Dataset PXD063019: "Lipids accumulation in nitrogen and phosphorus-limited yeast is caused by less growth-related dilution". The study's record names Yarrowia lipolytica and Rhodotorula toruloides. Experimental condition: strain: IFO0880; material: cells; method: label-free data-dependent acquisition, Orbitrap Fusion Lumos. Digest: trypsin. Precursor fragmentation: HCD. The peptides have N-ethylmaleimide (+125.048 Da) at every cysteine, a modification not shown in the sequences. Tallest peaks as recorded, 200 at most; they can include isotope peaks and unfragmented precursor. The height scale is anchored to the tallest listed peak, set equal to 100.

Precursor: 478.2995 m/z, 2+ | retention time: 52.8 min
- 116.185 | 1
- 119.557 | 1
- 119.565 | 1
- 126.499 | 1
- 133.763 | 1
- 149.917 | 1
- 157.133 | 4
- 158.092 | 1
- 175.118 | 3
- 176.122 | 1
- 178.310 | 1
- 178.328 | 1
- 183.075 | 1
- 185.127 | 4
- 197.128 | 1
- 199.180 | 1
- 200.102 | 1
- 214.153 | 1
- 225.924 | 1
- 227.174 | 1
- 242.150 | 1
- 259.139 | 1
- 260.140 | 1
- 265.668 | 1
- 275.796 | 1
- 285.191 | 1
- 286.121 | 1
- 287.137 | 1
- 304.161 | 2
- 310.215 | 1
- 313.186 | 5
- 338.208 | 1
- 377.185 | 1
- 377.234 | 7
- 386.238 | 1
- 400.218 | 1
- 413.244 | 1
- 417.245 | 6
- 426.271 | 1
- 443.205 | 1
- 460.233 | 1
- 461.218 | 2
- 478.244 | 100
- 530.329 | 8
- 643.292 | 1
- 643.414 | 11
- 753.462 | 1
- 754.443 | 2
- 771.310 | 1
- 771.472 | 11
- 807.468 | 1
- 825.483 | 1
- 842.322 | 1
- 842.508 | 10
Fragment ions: y1 +R (175.118), y2 +E (304.161), y3 +L (417.245), y4 +I (530.329), y4 2+ (265.668), y5 +L (643.414), y6 +Q (771.472), y6 2+ (386.238), y7 +A (842.508), b2 +IA (185.127), b3 +Q (313.186), b4 +L (426.271), y1-NH3 (158.092), y2-NH3 (287.137), y3-NH3 (400.218), y6-H2O (753.462), y6-NH3 (754.443), y6-H2O 2+ (377.234), y7-NH3 (825.483), y7-NH3 2+ (413.244), a2 (157.133), a3 (285.191), internal LI-CO (199.180), internal AQ (200.102), internal QL-CO (214.153), internal LI (227.174), internal QL (242.150), y1 iso1 (176.122)
Proposed peptide: IAQLILER [99%]
PTMs: none | Cleavages seen: 7 of 7 | Measured neutral mass: 954.584 Da | Order not shown by the fragments: none